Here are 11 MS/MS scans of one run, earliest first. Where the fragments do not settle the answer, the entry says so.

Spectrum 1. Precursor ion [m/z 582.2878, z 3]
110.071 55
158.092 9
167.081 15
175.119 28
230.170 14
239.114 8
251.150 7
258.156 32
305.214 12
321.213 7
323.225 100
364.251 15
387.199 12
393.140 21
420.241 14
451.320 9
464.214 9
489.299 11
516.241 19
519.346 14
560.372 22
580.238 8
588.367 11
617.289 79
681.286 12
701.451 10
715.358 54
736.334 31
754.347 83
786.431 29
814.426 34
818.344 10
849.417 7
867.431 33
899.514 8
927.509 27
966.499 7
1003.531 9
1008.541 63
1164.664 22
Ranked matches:
* (+304.21)-Q(-17.03)DPSVLHTEEM(+15.99)R: more likely than not
Neutral mass: 1743.842 Da
Ions assigned: 754.347 (y6-CH4SO), 617.289 (y5-CH4SO), 110.071 (immonium H), 715.358 (b4), 814.426 (b5), 867.431 (y7-CH4SO), 258.156 (y2-CH4SO), 786.431 (a5), 175.119 (y1), 927.509 (b6), 516.241 (y4-CH4SO), 387.199 (y3-CH4SO), 305.214 (tag ion), 681.286 (y5), 818.344 (y6), 158.092 (y1-NH3), 580.238 (y4), 899.514 (a6), 966.499 (y8-CH4SO)

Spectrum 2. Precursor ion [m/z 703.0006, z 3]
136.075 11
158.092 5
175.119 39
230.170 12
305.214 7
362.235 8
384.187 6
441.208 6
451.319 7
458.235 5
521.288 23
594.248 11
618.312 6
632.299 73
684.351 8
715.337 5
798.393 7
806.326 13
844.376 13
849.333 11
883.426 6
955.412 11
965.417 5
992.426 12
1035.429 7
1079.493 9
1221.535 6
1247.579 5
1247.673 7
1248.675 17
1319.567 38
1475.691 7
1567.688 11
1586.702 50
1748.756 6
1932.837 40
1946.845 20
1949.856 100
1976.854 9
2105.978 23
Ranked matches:
* (+304.21)-TDYNASVSVPDSSGPER, carrying a sodium ion in place of a proton (+21.982 Da) at an undetermined site: about even
Neutral mass: 2105.980 Da
Ions assigned: 632.299 (y6), 1586.702 (y15), 175.119 (y1), 521.288 (b2), 136.075 (immonium Y), 849.333 (y8-NH3), 684.351 (b3), 798.393 (b4), 305.214 (tag ion), 1035.429 (y10-NH3), 1475.691 (b11), 441.208 (y4-NH3), 384.187 (y3-NH3), 1221.535 (y12-NH3), 158.092 (y1-NH3), 458.235 (y4)

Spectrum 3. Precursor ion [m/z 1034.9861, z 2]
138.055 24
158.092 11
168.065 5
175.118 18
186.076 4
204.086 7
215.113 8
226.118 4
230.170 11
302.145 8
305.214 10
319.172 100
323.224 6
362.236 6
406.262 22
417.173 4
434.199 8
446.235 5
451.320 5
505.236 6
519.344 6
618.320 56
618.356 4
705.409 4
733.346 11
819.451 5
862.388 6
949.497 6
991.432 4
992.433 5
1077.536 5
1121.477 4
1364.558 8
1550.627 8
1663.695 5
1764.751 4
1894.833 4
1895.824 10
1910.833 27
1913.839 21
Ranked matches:
* (+304.21)-TLGENEEEEDLADSGR as its M+1 isotope: almost certain
Elemental formula: C77[13C]7H135N21[15N]2O37
Protein: Probable RNA-binding protein 19 (Rbm19, Q8R3C6)
Neutral mass: 2067.958 Da (M+1 peak)
Ions assigned: 319.172 (y3), 618.320 (y6), 406.262 (b1), 175.118 (y1), 158.092 (y1-NH3), 733.346 (y7), 305.214 (tag ion), 434.199 (y4), 302.145 (y3-NH3), 215.113 (y2-NH3), 505.236 (y5), 862.388 (y8), 519.344 (b2), 1077.536 (b7), 992.433 (y9 M+1), 819.451 (b5), 991.432 (y9), 705.409 (b4), 417.173 (y4-NH3)

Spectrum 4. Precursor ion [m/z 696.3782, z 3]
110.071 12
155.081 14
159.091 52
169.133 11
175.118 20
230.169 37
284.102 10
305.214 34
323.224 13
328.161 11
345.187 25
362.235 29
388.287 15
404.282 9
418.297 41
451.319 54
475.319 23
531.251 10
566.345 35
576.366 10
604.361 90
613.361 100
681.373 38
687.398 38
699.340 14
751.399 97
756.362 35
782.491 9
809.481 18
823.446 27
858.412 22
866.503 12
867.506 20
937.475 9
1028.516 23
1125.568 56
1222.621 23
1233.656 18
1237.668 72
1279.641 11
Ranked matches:
* (+304.21)-GPPGPVGPPGLTGPAGEP(+15.99)GR: about even
Neutral mass: 2086.113 Da
Ions assigned: 613.361 (b4), 756.362 (y8), 305.214 (tag ion), 362.235 (b1), 345.187 (y3), 175.118 (y1), 809.481 (b6), 699.340 (y7), 866.503 (b7), 328.161 (y3-NH3), 531.251 (y5)

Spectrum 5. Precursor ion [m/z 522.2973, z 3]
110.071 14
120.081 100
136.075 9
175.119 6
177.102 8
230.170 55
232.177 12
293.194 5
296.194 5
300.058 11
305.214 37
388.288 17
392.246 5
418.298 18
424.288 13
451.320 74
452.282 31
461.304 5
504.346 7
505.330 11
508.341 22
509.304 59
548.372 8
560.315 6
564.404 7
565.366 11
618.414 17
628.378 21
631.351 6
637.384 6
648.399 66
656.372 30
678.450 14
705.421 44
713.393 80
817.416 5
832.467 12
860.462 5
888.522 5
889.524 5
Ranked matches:
* (+304.21)-FGFGFGGT(-18.01)GK(+304.21): highly likely
Elemental formula: C63[13C]14H111N13[15N]4O17
Protein: ATP-dependent RNA helicase DDX1 (Ddx1, Q91VR5)
Neutral mass: 1563.870 Da
Ions assigned: 120.081 (immonium F), 713.393 (b4), 451.320 (y1), 648.399 (y4), 509.304 (b2), 705.421 (y5), 305.214 (tag ion), 452.282 (b1), 656.372 (b3), 508.341 (y2), 628.378 (a3), 424.288 (a1), 832.467 (a5), 860.462 (b5), 296.194 (y3 2+)

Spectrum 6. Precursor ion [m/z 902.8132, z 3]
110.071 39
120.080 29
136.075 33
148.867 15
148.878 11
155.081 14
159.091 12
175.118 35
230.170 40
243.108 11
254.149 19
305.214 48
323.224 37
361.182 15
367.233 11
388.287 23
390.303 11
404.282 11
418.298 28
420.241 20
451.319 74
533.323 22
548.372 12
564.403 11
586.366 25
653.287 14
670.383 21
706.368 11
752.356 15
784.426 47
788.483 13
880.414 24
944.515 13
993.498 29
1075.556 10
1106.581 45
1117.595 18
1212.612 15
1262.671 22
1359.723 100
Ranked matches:
* (+304.21)-DIHNIYGLYVHMATADGLIQR as its M+2 isotope: almost certain
Elemental formula: C115[13C]7H191N31[15N]2O34S
Protein: Neutral alpha-glucosidase AB (Ganab, Q8BHN3)
Neutral mass: 2705.418 Da (M+2 peak)
Ions assigned: 305.214 (tag ion), 784.426 (b4), 110.071 (immonium H), 175.118 (y1), 136.075 (immonium Y), 586.366 (y5), 533.323 (b2), 670.383 (b3), 420.241 (b1), 1117.595 (b7), 1212.612 (y11), 944.515 (y9), 1075.556 (y10)

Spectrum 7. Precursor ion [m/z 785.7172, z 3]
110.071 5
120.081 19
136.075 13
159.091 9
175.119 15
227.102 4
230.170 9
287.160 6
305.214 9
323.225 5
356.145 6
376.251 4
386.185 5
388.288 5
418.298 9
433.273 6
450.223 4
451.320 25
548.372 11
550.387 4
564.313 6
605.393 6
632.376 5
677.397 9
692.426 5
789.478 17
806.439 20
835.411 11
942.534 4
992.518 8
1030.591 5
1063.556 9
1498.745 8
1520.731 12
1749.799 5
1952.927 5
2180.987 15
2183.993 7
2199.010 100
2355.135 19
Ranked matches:
* (+304.21)-ATENDIYNFFSPLNPMR plus a sodium ion in place of a proton (+21.982 Da), site not determined: about even
Neutral mass: 2354.130 Da
Ions assigned: 2355.135 (p), 120.081 (immonium F), 175.119 (y1), 136.075 (immonium Y), 305.214 (tag ion), 1498.745 (y12), 386.185 (y3-NH3), 1749.799 (y14), 1952.927 (b14), 376.251 (b1)

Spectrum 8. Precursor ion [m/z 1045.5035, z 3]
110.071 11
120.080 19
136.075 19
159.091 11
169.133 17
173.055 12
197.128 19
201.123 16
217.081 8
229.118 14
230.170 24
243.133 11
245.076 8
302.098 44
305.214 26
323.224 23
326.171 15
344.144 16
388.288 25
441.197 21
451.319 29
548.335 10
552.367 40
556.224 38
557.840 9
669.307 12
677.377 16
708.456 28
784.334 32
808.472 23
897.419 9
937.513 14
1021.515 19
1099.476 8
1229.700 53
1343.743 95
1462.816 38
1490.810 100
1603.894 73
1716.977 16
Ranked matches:
* DGELPVEDDIDLSDVELDDLEK(+304.21)DEL: about even
Neutral mass: 3133.489 Da
Ions assigned: 302.098 (b3), 305.214 (tag ion), 808.472 (y4), 937.513 (y5), 173.055 (b2), 243.133 (y2-H2O)

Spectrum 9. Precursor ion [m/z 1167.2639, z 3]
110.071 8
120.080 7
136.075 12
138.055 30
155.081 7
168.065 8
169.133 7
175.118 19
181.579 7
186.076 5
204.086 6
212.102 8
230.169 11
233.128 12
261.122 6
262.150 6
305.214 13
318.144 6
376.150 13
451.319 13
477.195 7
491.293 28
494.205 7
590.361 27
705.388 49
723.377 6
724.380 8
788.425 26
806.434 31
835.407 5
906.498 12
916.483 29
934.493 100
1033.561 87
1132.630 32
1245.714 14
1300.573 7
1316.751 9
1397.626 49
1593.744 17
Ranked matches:
* (+304.21)-WVDTQVVLALPYDTPVPGYMNNTVNTMR as its M+1 isotope: almost certain
Elemental formula: C151[13C]7H245N37[15N]2O46S2
Protein: Glycogen phosphorylase, liver form (Pygl, Q9ET01)
Neutral mass: 3498.770 Da (M+1 peak)
Ions assigned: 934.493 (b5), 1033.561 (b6), 1397.626 (y12), 705.388 (b3), 1132.630 (b7), 806.434 (b4), 916.483 (b5-H2O), 491.293 (b1), 590.361 (b2), 788.425 (b4-H2O), 175.118 (y1), 1593.744 (y14), 1245.714 (b8), 376.150 (int PYD), 305.214 (tag ion), 233.128 (int PY-CO), 906.498 (a5), 136.075 (immonium Y), 1316.751 (b9), 155.081 (int PG), 477.195 (int PYDT), 1300.573 (y11), 261.122 (int PY), 318.144 (int PGY), 835.407 (y7)

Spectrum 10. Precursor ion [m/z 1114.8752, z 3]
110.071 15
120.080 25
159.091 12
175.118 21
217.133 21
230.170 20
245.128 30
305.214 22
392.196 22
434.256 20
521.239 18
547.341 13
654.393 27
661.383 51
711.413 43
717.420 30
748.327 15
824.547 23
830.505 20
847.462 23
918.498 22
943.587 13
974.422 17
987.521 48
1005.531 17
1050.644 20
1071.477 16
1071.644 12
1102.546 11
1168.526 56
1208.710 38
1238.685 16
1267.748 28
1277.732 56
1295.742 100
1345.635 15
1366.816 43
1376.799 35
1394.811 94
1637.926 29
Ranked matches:
* (+304.21)-ELNWASINSFC(+57.02)EQLNEDFEGPPLATR as its M+1 isotope: highly likely
Elemental formula: C141[13C]7H222N36[15N]2O48S
Protein: ADP-ribosylation factor-binding protein GGA1 (Gga1, Q8R0H9)
Neutral mass: 3341.604 Da (M+1 peak)
Ions assigned: 661.383 (b3), 987.521 (y9), 711.413 (y7), 654.393 (y6), 120.080 (immonium F), 847.462 (b4), 918.498 (b5), 305.214 (tag ion), 175.118 (y1), 434.256 (b1), 1005.531 (b6), 1345.635 (y12), 547.341 (b2), 159.091 (immonium W), 1102.546 (y10)

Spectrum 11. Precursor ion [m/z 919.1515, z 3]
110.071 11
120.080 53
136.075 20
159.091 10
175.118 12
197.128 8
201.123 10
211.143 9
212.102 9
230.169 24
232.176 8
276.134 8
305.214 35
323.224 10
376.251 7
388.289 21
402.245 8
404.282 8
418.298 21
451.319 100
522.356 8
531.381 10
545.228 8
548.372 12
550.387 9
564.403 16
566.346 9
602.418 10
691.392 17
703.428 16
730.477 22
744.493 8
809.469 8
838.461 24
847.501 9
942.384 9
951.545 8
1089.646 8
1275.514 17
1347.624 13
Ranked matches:
* (+304.21)-M(+15.99)EMDDFGEVFQIILNTVK(+304.21) as its M+2 isotope: less likely
* (+304.21)-MEM(+15.99)DDFGEVFQIILNTVK(+304.21) as its M+2 isotope: less likely
* (+304.21)-LIAQAC(+57.02)VSIFPDSGNFNVDNIR as its M+1 isotope: less likely
Neutral mass: 2754.433 Da (M+2 peak)
Ions assigned, assuming the first: 451.319 (y1), 120.080 (immonium F), 305.214 (tag ion), 1275.514 (b8), 942.384 (b5), 550.387 (y2)

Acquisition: The sample was sourced from Mus musculus. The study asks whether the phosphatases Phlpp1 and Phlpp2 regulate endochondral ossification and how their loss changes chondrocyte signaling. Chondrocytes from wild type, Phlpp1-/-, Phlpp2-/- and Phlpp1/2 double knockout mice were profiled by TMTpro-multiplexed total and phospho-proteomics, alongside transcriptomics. The proteins were cleaved with trypsin. The measurements were made on Orbitrap Fusion Lumos.